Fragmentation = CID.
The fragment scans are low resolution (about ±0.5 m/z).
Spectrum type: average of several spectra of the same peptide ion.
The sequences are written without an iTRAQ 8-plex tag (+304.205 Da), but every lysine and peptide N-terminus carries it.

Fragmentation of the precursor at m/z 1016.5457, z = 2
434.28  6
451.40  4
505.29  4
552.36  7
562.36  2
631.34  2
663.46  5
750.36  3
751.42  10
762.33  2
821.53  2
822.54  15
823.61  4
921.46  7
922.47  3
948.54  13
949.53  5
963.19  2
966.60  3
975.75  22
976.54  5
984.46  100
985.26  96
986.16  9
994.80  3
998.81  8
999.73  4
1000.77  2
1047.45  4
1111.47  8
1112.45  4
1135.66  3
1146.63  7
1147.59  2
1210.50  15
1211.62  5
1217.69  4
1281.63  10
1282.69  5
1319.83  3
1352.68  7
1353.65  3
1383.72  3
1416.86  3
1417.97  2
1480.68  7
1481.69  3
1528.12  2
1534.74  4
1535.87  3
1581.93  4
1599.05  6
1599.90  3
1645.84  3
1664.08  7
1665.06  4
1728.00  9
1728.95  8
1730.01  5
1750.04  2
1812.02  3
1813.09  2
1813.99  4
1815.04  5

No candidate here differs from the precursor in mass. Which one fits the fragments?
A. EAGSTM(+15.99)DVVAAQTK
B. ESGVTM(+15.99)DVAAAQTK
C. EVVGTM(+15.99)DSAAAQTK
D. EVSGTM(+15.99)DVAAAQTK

A - EAGSTM(+15.99)DVVAAQTK. Number of matched b and y ions: 19 for A, 11 for B, 12 for C and 12 for D.

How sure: 0.99
Peak labels:
451.40  y1
505.29  b2
552.36  y2
562.36  b3
631.34  b4-H2O
663.46  y3-NH3
750.36  b5
751.42  y4
822.54  y5
823.61  y5 iso1
921.46  y6
922.47  y6 iso1
984.46  a7
1111.47  b8
1112.45  b8 iso1
1135.66  y8
1210.50  b9
1211.62  b9 iso1
1281.63  b10
1352.68  b11
1353.65  b11 iso1
1383.72  y10
1480.68  b12
1481.69  b12 iso1